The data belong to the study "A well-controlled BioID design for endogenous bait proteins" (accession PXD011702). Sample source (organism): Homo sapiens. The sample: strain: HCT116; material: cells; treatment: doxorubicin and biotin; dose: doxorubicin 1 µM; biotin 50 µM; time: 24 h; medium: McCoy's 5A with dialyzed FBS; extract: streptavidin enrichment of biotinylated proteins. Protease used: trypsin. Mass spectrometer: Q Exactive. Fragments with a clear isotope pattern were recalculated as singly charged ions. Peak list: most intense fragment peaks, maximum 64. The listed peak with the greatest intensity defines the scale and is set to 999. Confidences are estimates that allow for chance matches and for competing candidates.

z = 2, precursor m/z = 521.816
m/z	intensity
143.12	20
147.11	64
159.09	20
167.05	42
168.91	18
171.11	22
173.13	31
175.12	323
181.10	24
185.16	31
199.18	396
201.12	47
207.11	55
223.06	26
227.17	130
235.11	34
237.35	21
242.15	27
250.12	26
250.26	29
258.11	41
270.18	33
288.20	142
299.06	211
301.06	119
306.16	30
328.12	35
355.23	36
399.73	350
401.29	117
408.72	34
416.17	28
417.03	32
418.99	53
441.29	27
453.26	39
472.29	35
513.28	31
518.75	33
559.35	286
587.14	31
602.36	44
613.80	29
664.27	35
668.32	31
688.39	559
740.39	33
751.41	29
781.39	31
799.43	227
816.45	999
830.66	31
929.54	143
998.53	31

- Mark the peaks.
  175.12 is y1 | 288.20 is y2 | 401.29 is y3 | 559.35 is y5 | 688.39 is y6 | 816.45 is y7 | 929.54 is y8 | 227.17 is b2 | 355.23 is b3 | 799.43 is y7-NH3 | 399.73 is y7-H2O 2+ | 199.18 is a2 | 242.15 is LQ internal | 258.11 is QE internal

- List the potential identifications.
  LLQESALIR, 0.99

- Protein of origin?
  Heat shock protein 75 kDa, mitochondrial (TRAP1, Q12931), residues 404 to 412.

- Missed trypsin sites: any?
  None present.

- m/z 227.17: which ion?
  It is b2 at m/z 227.17: the first 2 residues (LL), charge 1+.